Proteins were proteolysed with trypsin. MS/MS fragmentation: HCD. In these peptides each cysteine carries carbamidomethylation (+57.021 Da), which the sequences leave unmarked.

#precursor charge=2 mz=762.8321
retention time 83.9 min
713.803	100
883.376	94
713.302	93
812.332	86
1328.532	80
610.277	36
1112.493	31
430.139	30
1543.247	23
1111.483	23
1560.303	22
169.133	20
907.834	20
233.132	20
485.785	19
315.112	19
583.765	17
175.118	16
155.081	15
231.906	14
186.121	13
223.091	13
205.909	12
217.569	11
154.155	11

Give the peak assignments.
y1 175.118 | y4 610.277 | y6 812.332 | y7 883.376 | y9 1111.483 | y11 1328.532 | y12++ 713.302 | a2 169.133 | PG internal 155.081 | PGC internal 315.112 | PGCD internal 430.139 | y12++ isotope 713.803 | y9 isotope 1112.493

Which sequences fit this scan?
VPGCDLASDQFCR (0.99)

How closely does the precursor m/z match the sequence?
The error is 0.0 ppm, given a calculated m/z of 762.8321.

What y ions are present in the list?
y1, y4, y6, y7, y9, y11 and y12.

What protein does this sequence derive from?
HAD family hydrolase (AZI86_17255, A0A150WET0, Bdellovibrio bacteriovorus), residues 114 to 126 (shared; other genes: 2).

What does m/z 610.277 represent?
It is y4 at m/z 610.277: the last 4 residues (QFCR), charge 1+.